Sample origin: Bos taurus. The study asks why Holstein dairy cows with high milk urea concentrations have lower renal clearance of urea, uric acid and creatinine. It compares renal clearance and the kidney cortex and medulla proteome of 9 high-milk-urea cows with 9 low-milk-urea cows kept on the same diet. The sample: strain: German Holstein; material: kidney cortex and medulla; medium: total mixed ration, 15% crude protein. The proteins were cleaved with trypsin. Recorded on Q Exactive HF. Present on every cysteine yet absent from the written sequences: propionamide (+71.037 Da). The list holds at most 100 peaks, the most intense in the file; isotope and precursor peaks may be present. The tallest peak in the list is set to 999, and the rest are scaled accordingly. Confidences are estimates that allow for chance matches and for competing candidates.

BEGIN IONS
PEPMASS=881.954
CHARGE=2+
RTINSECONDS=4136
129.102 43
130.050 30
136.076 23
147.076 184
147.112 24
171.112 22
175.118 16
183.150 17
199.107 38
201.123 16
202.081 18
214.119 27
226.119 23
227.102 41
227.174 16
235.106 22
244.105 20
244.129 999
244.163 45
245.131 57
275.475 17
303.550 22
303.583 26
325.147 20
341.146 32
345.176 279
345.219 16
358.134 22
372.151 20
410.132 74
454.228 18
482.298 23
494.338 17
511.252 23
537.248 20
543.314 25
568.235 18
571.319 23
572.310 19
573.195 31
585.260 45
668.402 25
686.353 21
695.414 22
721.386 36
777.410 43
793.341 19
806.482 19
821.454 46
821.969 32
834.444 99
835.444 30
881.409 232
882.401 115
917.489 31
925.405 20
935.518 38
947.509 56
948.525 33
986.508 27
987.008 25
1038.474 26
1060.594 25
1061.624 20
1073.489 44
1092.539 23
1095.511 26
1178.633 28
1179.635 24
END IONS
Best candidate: VNAGDQPGADLGPLITPQ
Posterior probability: 0.90
Molecular formula: C76H123N21O27 | Monoisotopic mass: 1761.8897 Da | Matched intensity: 58% | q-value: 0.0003 | Order taken from the database: V1-N2, A3-Q6, P7-D10, P13-I15
Fragment ions: 130.050 y1-17 | 147.076 y1 | 171.112 int. LG | 199.107 int. TP | 214.119 b2 | 226.119 y2-18 | 227.102 y2-17 | 227.174 int. LI | 244.129 y2 | 245.131 y2+i | 325.147 b4-17 | 341.146 int. DQP | 345.176 y3 | 358.134 int. NAGD | 372.151 int. AGDQ | 454.228 int. PGADL | 511.252 int. PGADLG | 568.235 b6-17 | 585.260 b6 | 668.402 y6 | 793.341 b9-17 | 925.405 b10 | 935.518 y9-18 | 1038.474 b11 | 1095.511 b12 | 1178.633 y12 | 1179.635 y12+i